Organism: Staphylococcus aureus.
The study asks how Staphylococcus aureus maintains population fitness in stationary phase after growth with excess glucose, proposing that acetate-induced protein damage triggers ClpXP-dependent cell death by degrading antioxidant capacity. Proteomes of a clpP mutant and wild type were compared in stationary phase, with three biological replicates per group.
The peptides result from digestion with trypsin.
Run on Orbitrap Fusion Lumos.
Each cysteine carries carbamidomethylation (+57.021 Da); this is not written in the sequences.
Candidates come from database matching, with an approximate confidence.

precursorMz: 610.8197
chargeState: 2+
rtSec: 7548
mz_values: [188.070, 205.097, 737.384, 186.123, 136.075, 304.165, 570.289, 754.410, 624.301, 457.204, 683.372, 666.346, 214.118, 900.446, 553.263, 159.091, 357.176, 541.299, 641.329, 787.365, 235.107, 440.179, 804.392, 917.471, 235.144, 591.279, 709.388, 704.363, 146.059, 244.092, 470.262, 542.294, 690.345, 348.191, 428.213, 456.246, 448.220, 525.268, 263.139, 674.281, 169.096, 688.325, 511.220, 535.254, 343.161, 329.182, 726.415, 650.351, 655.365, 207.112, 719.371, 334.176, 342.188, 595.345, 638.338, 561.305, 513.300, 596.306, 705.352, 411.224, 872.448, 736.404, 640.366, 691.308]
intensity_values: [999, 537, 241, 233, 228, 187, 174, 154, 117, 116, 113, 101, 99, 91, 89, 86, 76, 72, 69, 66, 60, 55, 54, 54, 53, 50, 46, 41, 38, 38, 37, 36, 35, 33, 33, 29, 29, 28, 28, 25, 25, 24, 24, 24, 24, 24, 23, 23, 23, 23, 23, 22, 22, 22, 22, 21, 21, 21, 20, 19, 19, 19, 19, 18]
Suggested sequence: NVGGEIIAYVW
Est. probability: 99%
PTMs: none
Molecular formula: C58H85N13O16
Calculated mass: 1219.6237 Da
Intensity explained: 58%
Backbone bonds with an ion: 7 of 10
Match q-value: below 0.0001
From protein: Small ribosomal subunit protein uS8 (rpsH, P66629)
Residues: 122-132
Organism: Staphylococcus aureus
Precursor neutral mass: 1219.625 Da
Residues the ladder does not order: N1-V2, G3-E5
Annotation: y1 at 205.097, y2 at 304.165, b2 at 214.118, b5 at 457.204, b6 at 570.289, b7 at 683.372, b8 at 754.410, b9 at 917.471, b5-NH3 at 440.179, b6-NH3 at 553.263, b7-NH3 at 666.346, b8-H2O at 736.404, b8-NH3 at 737.384, b9-NH3 at 900.446, a2 at 186.123, a6 at 542.294, a8 at 726.415, internal AY-CO at 207.112, internal AY at 235.107, internal YV-CO at 235.144, internal GGE at 244.092, internal YV at 263.139, internal AYV at 334.176, internal VGGE at 343.161, internal IAY at 348.191, internal GGEI at 357.176, Imm-Y at 136.075, Imm-W at 159.091